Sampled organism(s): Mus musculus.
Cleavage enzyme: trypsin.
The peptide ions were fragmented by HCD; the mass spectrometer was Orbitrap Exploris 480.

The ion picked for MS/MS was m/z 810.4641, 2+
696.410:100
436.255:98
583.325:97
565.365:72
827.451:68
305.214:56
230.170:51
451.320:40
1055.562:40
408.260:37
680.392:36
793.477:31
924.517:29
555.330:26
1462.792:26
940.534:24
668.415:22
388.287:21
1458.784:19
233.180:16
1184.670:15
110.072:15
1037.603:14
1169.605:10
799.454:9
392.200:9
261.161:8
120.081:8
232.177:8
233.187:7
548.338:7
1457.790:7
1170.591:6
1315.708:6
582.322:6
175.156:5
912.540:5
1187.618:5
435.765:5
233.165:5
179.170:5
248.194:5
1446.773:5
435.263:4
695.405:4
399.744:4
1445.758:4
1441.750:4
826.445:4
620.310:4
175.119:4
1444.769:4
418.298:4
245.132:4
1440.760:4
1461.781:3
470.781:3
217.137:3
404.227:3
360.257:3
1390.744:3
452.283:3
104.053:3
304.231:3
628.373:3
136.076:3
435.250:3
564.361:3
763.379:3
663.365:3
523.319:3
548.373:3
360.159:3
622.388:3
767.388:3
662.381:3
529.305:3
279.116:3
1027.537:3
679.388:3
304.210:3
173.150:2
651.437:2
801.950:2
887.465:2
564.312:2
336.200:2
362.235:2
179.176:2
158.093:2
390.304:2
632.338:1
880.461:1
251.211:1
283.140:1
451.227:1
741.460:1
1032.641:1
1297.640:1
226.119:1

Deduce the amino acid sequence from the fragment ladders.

Since the precursor at m/z 810.4641 has charge 2+, its neutral mass is 1618.914 Da.

y-ion series, C-terminus onward, starting at 19.018 (water plus a proton):
y1 451.320: +432.302 = K(+304.21)
y2 565.365: +114.045 = N
y3 680.392: +115.027 = D
y4 793.477: +113.085 = L/I
y5 924.517: +131.040 = M
y6 1037.603: +113.086 = L/I
y7 1184.670: +147.067 = F
Difference between MH+ and the last y ion: 435.25 = M with the terminal +304.21

b series from the N-terminal end, starting value H+ (1.007):
b1 436.255: +435.248 = M with the terminal +304.21
b2 583.325: +147.070 = F
b3 696.410: +113.085 = L/I
b4 827.451: +131.041 = M
b5 940.534: +113.083 = L/I
b6 1055.562: +115.028 = D
b7 1169.605: +114.043 = N
Interval from the last b ion to the full peptide (MH+ less H2O): 432.31 = K(+304.21)

The match is the peptide (+304.21)-MFLMLDNK(+304.21). Its calculated mass is 1618.907 Da. The ladders do not distinguish L from I.

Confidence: 0.99
Labelled peaks: 451.32 [y1], 565.37 [y2], 680.39 [y3], 793.48 [y4], 924.52 [y5], 1037.60 [y6], 1184.67 [y7], 436.26 [b1], 583.33 [b2], 696.41 [b3], 827.45 [b4], 940.53 [b5], 1055.56 [b6], 1169.61 [b7], 548.34 [y2-NH3], 662.38 [y3-H2O], 663.37 [y3-NH3], 408.26 [a1], 555.33 [a2], 668.42 [a3], 799.45 [a4], 912.54 [a5], 801.95 [p-NH3^2], 217.14 [internal-LM-CO], 233.17 [internal-FL-CO], 245.13 [internal-LM], 261.16 [internal-FL], 360.16 [internal-MLD], 392.20 [internal-FLM], 104.05 [imm. M], 120.08 [imm. F], 305.21 [intact tag]